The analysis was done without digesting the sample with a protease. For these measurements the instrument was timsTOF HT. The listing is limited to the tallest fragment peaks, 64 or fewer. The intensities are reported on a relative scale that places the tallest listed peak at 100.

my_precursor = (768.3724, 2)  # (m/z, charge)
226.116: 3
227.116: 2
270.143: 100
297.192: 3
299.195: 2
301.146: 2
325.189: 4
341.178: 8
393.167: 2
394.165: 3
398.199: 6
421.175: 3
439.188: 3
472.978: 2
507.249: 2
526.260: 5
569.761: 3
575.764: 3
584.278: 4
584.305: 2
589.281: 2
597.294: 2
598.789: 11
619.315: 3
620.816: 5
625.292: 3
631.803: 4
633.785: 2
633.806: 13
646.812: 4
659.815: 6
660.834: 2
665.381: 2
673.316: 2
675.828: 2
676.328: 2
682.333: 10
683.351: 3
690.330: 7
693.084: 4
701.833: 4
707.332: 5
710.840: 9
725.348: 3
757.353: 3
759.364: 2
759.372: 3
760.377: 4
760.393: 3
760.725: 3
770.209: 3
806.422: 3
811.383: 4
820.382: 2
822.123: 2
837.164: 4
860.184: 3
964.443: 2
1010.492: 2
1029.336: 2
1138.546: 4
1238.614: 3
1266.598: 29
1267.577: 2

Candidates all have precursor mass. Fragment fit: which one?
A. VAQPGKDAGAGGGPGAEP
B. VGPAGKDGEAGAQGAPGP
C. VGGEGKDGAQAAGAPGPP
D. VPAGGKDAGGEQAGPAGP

Chosen: B (VGPAGKDGEAGAQGAPGP). Count the b and y ions that match: 2 for A, 15 for B, 6 for C and 8 for D.

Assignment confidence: 0.99
Annotation: 226.116: int. GPA | 270.143: y3 | 297.192: a4 | 325.189: b4 | 341.178: y4 | 398.199: y5 | 526.260: y6 | 589.281: b14-H2O++ | 597.294: y7 | 625.292: b15-NH3++ | 633.806: b15++ | 673.316: b16-H2O++ | 682.333: b16++ | 690.330: y16++ | 701.833: b17-H2O++ | 710.840: b17++ | 725.348: y9 | 759.372: precursor-H2O++ | 811.383: b9 | 1010.492: b12 | 1138.546: b13 | 1238.614: a15 | 1266.598: b15